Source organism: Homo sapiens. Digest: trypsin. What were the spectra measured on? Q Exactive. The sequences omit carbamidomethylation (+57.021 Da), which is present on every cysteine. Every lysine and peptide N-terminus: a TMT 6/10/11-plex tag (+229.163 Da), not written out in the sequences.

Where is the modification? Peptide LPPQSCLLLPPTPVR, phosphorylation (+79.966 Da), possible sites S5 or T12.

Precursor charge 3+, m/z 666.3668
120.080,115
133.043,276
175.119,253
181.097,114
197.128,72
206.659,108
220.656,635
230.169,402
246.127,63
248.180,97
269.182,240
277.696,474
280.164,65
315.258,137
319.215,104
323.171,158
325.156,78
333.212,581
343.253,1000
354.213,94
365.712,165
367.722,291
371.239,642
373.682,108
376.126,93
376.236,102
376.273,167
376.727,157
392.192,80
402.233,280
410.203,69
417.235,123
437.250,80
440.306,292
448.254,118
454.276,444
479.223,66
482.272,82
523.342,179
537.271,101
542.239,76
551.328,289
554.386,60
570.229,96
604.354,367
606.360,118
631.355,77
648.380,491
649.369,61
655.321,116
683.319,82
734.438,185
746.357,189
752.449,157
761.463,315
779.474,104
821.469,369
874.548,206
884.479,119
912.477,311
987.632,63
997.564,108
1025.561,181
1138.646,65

Answer: T12 (LPPQSCLLLPPT[Phospho]PVR). Evidence: y6 at 746.357, b6 at 912.477 and b7 at 1025.561. Fits T12. Does not fit S5.

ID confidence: 0.99
Fragment matches: Imm-C(cam) at 133.043, y1 at 175.119, internal PV at 197.128, intact tag at 230.169, a1 at 315.258, internal PPQ at 323.171, y5²⁺ at 325.156, b1 at 343.253, y3-NH3 at 354.213, y3 at 371.239, y6²⁺ at 373.682, internal QSC at 376.126, internal PPQS at 410.203, b2 at 440.306, y4-H3PO4 at 454.276, y5-H3PO4 at 551.328, internal PPQSC at 570.229, internal PPQSCL at 683.319, b5-H2O at 734.438, y6 at 746.357, b5 at 752.449, y7-H3PO4 at 761.463, y8-H3PO4 at 874.548, a6 at 884.479, b6 at 912.477, y9-H3PO4 at 987.632, a7 at 997.564, b7 at 1025.561, b8 at 1138.646